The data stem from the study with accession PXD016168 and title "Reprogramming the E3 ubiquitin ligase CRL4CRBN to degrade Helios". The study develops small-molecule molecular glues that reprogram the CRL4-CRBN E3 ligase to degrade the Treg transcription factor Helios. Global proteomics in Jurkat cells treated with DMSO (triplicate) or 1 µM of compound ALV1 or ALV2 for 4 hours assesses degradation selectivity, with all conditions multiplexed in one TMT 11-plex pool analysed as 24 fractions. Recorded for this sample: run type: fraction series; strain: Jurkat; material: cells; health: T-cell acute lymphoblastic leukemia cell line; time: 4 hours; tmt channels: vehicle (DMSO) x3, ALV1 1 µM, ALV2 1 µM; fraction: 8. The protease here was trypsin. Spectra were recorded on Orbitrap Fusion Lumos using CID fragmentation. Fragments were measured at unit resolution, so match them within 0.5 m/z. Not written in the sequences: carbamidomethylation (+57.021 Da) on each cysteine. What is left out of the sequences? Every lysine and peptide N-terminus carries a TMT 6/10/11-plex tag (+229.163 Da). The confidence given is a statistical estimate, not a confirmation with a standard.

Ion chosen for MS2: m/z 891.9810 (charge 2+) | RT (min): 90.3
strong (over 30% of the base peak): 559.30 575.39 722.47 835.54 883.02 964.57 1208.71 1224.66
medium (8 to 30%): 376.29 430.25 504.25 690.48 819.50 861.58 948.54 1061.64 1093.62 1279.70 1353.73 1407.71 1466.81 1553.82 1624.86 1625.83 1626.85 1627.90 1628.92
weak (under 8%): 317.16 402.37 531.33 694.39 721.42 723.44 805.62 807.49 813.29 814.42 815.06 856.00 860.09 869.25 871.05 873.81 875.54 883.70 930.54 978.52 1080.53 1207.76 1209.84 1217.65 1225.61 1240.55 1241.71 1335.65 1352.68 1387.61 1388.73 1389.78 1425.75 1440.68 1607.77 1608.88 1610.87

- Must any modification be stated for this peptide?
  No reportable modification.

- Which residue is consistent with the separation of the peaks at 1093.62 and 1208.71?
  The difference is 115.09, which corresponds to aspartate (D), residue mass 115.03.

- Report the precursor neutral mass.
  A neutral mass of 1781.947 Da follows from (m/z − 1.00728) × 2.

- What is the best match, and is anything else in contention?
  - SIEYLEEDAQK	0.99

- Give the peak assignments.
  317.16: b1+, 376.29: y1+, 402.37: a2+, 430.25: b2+, 504.25: y2+, 559.30: b3+, 575.39: y3+, 690.48: y4+, 694.39: a4+, 722.47: b4+, 723.44: b4+ 13C, 807.49: a5+, 819.50: y5+, 835.54: b5+, 883.02: parent-H2O++, 930.54: y6-H2O+, 948.54: y6+, 964.57: b6+, 1061.64: y7+, 1093.62: b7+, 1207.76: y8-NH3+, 1208.71: b8+, 1209.84: b8+ 13C, 1224.66: y8+, 1225.61: y8+ 13C, 1279.70: b9+, 1335.65: y9-H2O+, 1353.73: y9+, 1407.71: b10+, 1466.81: y10+

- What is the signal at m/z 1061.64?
  m/z 1061.64, ion y7+, the last 7 residues (LEEDAQK), charge 1+.